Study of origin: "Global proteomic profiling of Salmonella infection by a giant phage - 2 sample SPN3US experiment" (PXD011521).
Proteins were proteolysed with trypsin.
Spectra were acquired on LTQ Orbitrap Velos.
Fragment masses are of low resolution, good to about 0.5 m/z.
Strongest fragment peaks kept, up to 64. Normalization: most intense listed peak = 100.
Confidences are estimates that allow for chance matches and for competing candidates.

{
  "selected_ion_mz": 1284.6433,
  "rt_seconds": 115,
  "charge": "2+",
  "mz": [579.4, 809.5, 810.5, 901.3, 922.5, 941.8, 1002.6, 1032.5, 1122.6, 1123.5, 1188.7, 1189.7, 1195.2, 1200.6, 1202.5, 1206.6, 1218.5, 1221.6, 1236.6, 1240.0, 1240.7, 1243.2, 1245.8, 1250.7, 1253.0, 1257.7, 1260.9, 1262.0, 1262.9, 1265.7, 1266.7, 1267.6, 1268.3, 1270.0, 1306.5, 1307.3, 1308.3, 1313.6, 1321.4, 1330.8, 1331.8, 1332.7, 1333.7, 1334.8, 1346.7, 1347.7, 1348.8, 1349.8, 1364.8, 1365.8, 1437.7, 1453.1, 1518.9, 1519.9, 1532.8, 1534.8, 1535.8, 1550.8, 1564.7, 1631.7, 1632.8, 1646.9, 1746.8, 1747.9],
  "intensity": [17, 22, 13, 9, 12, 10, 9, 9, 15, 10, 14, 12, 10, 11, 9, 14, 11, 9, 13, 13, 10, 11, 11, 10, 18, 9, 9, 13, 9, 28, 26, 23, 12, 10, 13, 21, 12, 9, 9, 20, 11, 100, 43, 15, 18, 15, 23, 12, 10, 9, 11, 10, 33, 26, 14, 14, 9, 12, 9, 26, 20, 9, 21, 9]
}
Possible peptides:
- W[Dioxidation]TSQSSLDLGEPLSLITESVFAR - 35%
- another sequence or form - 65%
Precursor neutral mass: 2567.272 Da
Identified fragments:
y5 579.4
y7 809.5
y7 isotope 810.5
y8 922.5
b9-18 1032.5
y10 1122.6
y10 isotope 1123.5
b11-18 1218.5
b11 1236.6
y12 1332.7
y12 isotope 1333.7
y14 1518.9
y14 isotope 1519.9
b15 1646.9